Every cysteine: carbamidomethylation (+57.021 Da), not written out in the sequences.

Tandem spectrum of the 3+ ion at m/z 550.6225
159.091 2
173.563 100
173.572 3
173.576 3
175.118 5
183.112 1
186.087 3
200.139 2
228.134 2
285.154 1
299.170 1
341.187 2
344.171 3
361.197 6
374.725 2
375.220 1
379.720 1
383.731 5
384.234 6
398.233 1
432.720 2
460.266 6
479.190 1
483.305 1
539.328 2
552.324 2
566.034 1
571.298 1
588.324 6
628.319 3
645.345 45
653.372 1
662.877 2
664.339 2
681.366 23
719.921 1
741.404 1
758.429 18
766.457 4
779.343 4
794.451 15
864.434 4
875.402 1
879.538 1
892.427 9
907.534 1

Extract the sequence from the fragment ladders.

The neutral mass of the precursor (m/z 550.6225, 3+) is 1648.846 Da.

y series, C-terminal end first, starting from the mass of water plus a proton (19.018):
y1 175.118: +156.100 = R
y2 361.197: +186.079 = W
y3 460.266: +99.069 = V
y4 588.324: +128.058 = Q
y5 645.345: +57.021 = G
y6 758.429: +113.084 = L/I
From the last y ion up to MH+: 891.42 = an unassigned stretch

The b ions, taken from the N-terminus, build up from a proton (1.007):
b2 228.134: +227.127 = a gap that fits A + R, or L/I + N, or Q + V (order open)
b3 384.234: +156.100 = R
b4 483.305: +99.071 = V
b(n) 779.343: +296.038 = an unassigned stretch
b(n) 892.427: +113.084 = L/I

These steps get as far as <gap 227.127>RV<gap 296.038>LLGQVWR, leaving the gaps open. Each L may be isoleucine.

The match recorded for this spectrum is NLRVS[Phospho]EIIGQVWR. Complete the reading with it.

NL accounts for the 227.127 gap (calc. 227.127).
S[Phospho]E accounts for the 296.038 gap (calc. 296.041).
Its calculated mass is 1648.845 Da, and the precursor gives 1648.846.

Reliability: near certain
Peak assignments: 159.09 imm(W), 175.12 y1, 186.09 internal GQ, 200.14 a2, 228.13 b2, 285.15 internal GQV, 299.17 internal IGQ, 341.19 b6-H3PO4 2+, 344.17 y2-NH3, 361.20 y2, 379.72 y6 2+, 384.23 b3, 398.23 internal IGQV, 460.27 y3, 483.31 b4, 552.32 b5-H3PO4, 571.30 y4-NH3, 588.32 y4, 628.32 y5-NH3, 645.35 y5, 662.88 y11-H3PO4 2+, 681.37 b6-H3PO4, 741.40 y6-NH3, 758.43 y6, 779.34 b6, 794.45 b7-H3PO4, 864.43 a7, 875.40 b7-NH3, 892.43 b7, 907.53 b8-H3PO4